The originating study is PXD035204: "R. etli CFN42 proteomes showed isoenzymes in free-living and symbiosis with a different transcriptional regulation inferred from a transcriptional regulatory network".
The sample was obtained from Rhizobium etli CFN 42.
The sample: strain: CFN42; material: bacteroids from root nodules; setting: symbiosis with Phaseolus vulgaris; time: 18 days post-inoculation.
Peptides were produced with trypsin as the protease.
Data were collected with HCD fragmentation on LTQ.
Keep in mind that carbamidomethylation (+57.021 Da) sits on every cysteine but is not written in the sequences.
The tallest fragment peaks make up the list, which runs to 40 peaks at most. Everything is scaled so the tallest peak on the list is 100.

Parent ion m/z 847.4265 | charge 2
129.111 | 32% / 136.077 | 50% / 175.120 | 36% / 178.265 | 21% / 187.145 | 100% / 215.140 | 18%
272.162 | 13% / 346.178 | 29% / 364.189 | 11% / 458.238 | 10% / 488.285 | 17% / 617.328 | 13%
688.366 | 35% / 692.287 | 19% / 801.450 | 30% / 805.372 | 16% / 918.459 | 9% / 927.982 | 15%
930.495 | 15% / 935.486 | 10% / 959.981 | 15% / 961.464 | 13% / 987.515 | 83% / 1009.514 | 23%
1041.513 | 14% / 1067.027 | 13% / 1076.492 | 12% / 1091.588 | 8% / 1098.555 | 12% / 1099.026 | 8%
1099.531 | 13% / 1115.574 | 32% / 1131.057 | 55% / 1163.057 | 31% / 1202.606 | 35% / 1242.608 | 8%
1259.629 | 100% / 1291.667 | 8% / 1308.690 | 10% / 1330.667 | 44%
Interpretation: LSYAGSQGEIAEALER (confidence 0.99)
Modified residues: none | Molecular formula: C72H116N20O27 | Explained intensity: 53% | From protein: aspartate transaminase (aspB2, Q2K922) | Species: Rhizobium etli | Precursor neutral mass: 1692.838 Da
Fragment ions: y1 +R 175.120 | y4 +ALE 488.285 | y5 +E 617.328 | y6 +A 688.366 | y7 +I 801.450 | y8 +E 930.495 | y9 +G 987.515 | y10 +Q 1115.574 | y11 +S 1202.606 | y12 +G 1259.629 | y13 +A 1330.667 | b3 +LSY 364.189 | y10-NH3 1098.555 | y12-NH3 1242.608 | b3-H2O 346.178 | immonium Y 136.077